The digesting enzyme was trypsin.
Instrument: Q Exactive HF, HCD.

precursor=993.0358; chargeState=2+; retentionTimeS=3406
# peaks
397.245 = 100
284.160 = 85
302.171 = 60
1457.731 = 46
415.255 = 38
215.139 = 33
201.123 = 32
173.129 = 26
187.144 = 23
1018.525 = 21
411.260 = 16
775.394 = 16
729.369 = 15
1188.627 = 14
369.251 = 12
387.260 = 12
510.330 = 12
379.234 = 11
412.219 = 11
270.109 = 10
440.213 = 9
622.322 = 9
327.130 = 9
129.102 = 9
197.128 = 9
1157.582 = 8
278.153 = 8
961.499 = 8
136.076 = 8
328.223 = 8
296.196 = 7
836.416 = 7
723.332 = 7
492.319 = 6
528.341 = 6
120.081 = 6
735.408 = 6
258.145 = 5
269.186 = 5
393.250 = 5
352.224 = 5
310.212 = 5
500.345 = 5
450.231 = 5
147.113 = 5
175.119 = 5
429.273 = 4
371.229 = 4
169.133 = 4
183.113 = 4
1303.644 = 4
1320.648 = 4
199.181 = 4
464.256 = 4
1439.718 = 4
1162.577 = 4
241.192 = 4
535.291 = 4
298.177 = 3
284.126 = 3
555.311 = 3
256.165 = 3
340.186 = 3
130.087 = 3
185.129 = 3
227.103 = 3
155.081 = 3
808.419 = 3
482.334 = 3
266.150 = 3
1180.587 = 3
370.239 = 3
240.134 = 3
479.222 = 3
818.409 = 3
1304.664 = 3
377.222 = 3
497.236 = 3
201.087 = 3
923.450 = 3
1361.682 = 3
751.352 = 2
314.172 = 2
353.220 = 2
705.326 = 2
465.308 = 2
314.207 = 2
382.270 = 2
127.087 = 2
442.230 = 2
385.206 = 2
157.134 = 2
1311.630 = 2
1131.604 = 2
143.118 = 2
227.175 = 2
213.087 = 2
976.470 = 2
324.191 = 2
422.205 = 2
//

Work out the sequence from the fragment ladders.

The precursor is at m/z 993.0358, its charge is 2+, and its neutral mass is 1984.057 Da.

y ladder as read from the C-terminus, with water plus a proton (19.018) as the base:
y1 147.113: +128.095 = K
y2 278.153: +131.040 = M
y3 377.222: +99.069 = V
y4 464.256: +87.034 = S
y5 535.291: +71.035 = A
y6 622.322: +87.031 = S
y7 735.408: +113.086 = L/I
y9 961.499: +226.091 = a mass that would fit E + P
y10 1018.525: +57.026 = G
y11 1131.604: +113.079 = L/I
y12 1188.627: +57.023 = G
y? 1457.731: +269.104 = an unresolved gap
What is left from the last y ion to MH+: 527.33 = an unresolved gap

b ions read from the N-terminal end; the starting point is a proton (1.007):
b2 201.123: +200.116 = a mass that would fit L/I + S, or T + V
b3 302.171: +101.048 = T
b4 415.255: +113.084 = L/I
b5 528.341: +113.086 = L/I

Reading, N- to C-terminus: [200.116 Da]TLL[269.104 Da]GLG[226.091 Da]LSASVMK (unresolved stretches are given as masses). L = Leu or Ile.

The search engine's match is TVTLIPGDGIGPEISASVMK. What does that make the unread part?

TV accounts for the 200.116 gap (calc. 200.116).
PGD accounts for the 269.104 gap (calc. 269.101).
PE accounts for the 226.091 gap (calc. 226.095).
Its calculated mass is 1984.055 Da, and the precursor gives 1984.057.

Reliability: confident
Labelled peaks:
127.09 → int(PG-CO)
129.10 → y1-H2O
130.09 → y1-NH3
147.11 → y1
155.08 → int(PG)
173.13 → a2
183.11 → b2-H2O
187.14 → int(TL-CO)
197.13 → int(TL-H2O)
199.18 → int(LI-CO)
201.12 → b2
215.14 → int(TL)
227.10 → int(PE)
227.18 → int(LI)
240.13 → int(ASV-H2O)
258.15 → int(ASV)
270.11 → int(PGD)
278.15 → y2
284.13 → int(GPE)
284.16 → b3-H2O
296.20 → int(VTL-H2O)
302.17 → b3
310.21 → int(TLI-H2O)
314.21 → int(VTL)
327.13 → int(PGDG)
328.22 → int(TLI)
340.19 → int(PEI)
377.22 → y3
387.26 → a4
397.25 → b4-H2O
415.26 → b4
440.21 → int(PGDGI)
464.26 → y4
497.24 → int(PGDGIG)
500.35 → a5
510.33 → b5-H2O
528.34 → b5
535.29 → y5
622.32 → y6
729.37 → y15(2+)
735.41 → y7
961.50 → y9
1018.53 → y10
1131.60 → y11
1188.63 → y12
1439.72 → y15-H2O
1457.73 → y15